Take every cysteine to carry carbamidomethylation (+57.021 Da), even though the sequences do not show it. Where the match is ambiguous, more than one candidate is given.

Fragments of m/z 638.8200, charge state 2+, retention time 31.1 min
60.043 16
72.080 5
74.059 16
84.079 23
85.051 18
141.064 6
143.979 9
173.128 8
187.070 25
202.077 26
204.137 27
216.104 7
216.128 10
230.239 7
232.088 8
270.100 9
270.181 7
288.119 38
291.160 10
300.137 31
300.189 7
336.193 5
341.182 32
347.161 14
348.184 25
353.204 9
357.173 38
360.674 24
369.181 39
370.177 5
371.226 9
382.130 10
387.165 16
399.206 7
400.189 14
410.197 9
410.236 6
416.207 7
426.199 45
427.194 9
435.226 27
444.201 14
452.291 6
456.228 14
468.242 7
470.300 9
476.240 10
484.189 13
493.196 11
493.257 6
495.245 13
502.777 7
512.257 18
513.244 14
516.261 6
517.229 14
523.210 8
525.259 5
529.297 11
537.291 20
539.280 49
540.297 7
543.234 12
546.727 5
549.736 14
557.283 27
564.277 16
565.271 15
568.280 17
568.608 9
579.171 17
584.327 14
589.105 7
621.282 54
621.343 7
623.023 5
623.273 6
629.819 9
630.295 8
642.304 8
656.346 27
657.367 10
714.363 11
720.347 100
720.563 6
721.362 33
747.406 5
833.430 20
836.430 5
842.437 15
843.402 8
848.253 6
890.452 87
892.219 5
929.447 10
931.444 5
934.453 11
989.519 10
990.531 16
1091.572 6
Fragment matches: y2 +GK (204.137); y3 +S (291.160); y4 +G (348.184); y5 +S (435.226); y7 +GE (621.282); y8 +V (720.347); y8++ (360.674); y9 +L (833.430); y10 +G (890.452); y11 +V (989.519); b2 +GE (187.070); b3 +T (288.119); b5 +VG (444.201); b6 +L (557.283); b7 +V (656.346); b9 +GE (842.437); b10 +S (929.447); b4-H2O (369.181); b5-H2O (426.199); b6-H2O (539.280); a6 (529.297); p-H2O++ (629.819); p-NH3++ (630.295); int VGL (270.181); int TVGL (371.226); immonium S (60.043); immonium V (72.080); immonium T (74.059); immonium K-NH3 (84.079)
Interpretation: GETVGLVGESGSGK, probability 0.60; GETVGIVGESGSGK, probability 0.35
These differ only by I and L, which have the same mass.
Neutral mass: 1275.625 Da

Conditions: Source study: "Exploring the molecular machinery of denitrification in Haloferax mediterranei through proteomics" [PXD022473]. The sample derives from Haloferax mediterranei ATCC 33500. Sample details: strain: R-4 (ATCC 33500); material: membrane fraction (detergent micelles); genotype: wild type; treatment: anaerobic with 50 mM nitrate (denitrifying); time: 6 days anaerobic incubation; medium: 20% salt water with 0.5% yeast extract; extract: Triton X-100 solubilised membrane proteins; method: reversed-phase peptide LC, positive ESI QTOF, Auto MS/MS. Digestion was done with trypsin. MS2 fragmentation method: CID.